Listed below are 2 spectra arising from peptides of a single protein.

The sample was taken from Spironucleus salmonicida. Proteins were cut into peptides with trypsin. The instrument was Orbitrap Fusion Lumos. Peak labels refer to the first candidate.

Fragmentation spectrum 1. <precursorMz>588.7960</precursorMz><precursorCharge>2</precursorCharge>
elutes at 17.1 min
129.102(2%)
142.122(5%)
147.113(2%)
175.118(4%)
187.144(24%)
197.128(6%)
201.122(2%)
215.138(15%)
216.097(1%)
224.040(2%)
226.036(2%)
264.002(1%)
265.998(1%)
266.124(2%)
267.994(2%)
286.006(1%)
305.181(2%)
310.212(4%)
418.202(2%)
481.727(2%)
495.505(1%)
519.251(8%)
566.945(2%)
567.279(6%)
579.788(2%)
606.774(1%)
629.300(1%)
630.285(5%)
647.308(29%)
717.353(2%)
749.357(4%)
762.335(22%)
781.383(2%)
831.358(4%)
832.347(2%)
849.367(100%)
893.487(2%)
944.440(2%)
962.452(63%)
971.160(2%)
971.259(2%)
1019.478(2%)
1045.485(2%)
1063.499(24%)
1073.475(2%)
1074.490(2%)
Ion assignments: y1 (175.118) | y3 (418.202) | y4 (519.251) | y5 (647.308) | y6 (762.335) | y7 (849.367) | y8 (962.452) | y8^2 (481.727) | y9 (1063.499) | b2 (215.138) | y5-18 (629.300) | y5-17 (630.285) | y7-18 (831.358) | y7-17 (832.347) | y8-18 (944.440) | y9-18 (1045.485) | b2-18 (197.128) | b3-18 (310.212) | a2 (187.144) | prec-18^2 (579.788) | int. IS (201.122) | int. TN (216.097)
Candidate peptides:
  ITISDQTNER, confident

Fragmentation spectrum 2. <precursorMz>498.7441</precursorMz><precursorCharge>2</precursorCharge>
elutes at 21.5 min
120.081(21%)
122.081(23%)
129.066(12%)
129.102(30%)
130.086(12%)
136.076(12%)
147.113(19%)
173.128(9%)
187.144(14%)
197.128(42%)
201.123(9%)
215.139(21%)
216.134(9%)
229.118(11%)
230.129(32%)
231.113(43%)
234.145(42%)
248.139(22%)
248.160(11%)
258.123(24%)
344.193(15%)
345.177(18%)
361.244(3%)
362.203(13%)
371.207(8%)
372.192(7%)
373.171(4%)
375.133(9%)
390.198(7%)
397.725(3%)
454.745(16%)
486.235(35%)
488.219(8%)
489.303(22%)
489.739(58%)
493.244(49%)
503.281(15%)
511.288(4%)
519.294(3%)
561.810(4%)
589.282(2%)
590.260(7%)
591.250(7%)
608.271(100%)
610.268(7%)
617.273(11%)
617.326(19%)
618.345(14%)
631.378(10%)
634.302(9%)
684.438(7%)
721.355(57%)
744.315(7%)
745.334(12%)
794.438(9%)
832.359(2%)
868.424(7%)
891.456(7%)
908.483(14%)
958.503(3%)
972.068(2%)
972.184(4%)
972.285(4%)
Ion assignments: y1 (147.113) | y2 (234.145) | y3 (362.203) | y4 (493.244) | y5 (608.271) | y6 (721.355) | y7 (868.424) | y1-18 (129.102) | y1-17 (130.086) | y2-18 (216.134) | y3-18 (344.193) | y3-17 (345.177) | y5-18 (590.260) | y5-17 (591.250) | b2-18 (258.123) | b3-18 (371.207) | b3-17 (372.192) | b4-18 (486.235) | b5-18 (617.273) | b6-18 (745.334) | b7-18 (832.359) | a2 (248.139) | prec-18^2 (489.739) | int. ID-28 (201.123) | int. ID (229.118) | int. DMQ (375.133) | int. IDMQ (488.219) | imm(F) (120.081)
Candidate peptides:
  QFIDMQSK, confident

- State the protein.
  Kinesin-like protein (SS50377_10194, V6M085).

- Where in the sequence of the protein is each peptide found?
  QFIDMQSK (376-383), ITISDQTNER (691-700).

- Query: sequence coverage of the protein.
  18 of 790 amino acid residues (2%).